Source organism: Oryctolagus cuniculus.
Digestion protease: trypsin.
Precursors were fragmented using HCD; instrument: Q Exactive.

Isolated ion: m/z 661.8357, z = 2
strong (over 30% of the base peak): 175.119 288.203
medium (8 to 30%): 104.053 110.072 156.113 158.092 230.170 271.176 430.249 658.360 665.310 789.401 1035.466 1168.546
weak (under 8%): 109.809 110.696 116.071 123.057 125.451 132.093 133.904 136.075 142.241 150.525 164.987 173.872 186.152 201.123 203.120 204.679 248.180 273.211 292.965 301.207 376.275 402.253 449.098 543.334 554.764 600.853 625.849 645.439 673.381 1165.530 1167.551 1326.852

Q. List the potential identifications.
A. (tmt)-AEIDMMDIR
Estimated confidence: almost certain, 99%

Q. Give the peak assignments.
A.
| m/z | ion |
|---|---|
| 175.12 | y(1) |
| 288.20 | y(2) |
| 665.31 | y(5) |
| 301.21 | b(1) |
| 430.25 | b(2) |
| 543.33 | b(3) |
| 658.36 | b(4) |
| 789.40 | b(5) |
| 1035.47 | b(7) |
| 158.09 | y(1)-NH3 |
| 271.18 | y(2)-NH3 |
| 273.21 | a(1) |
| 402.25 | a(2) |
| 104.05 | M immonium |
| 230.17 | tag ion |

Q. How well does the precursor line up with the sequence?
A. m/z (calc) = 661.8359; error = -0.3 ppm.